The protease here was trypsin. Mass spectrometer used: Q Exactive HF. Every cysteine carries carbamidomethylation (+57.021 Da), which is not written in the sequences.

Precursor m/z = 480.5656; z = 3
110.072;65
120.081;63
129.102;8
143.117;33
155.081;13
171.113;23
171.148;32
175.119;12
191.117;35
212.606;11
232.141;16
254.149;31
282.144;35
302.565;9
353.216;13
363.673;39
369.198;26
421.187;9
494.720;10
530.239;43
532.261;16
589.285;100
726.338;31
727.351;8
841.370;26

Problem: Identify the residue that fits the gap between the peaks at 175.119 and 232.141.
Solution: With a residue mass of 57.021, glycine (G) matches the gap of 57.022.

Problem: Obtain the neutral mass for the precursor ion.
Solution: A neutral mass of 1438.675 Da follows from (m/z − 1.00728) × 3.

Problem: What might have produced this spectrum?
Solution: [Gln->pyro-Glu]-QAVVAFDHGYHGR
Certainty: 99%

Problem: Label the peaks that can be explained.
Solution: 110.072 [H immonium], 120.081 [F immonium], 143.117 [internal-AV-CO], 155.081 [a2], 171.113 [internal-AV], 175.119 [y1], 232.141 [y2], 254.149 [a3], 282.144 [b3], 363.673 [y6²⁺], 369.198 [y3], 421.187 [y7²⁺], 494.720 [y8²⁺], 530.239 [y9²⁺], 532.261 [y4], 589.285 [y5], 726.338 [y6], 841.370 [y7]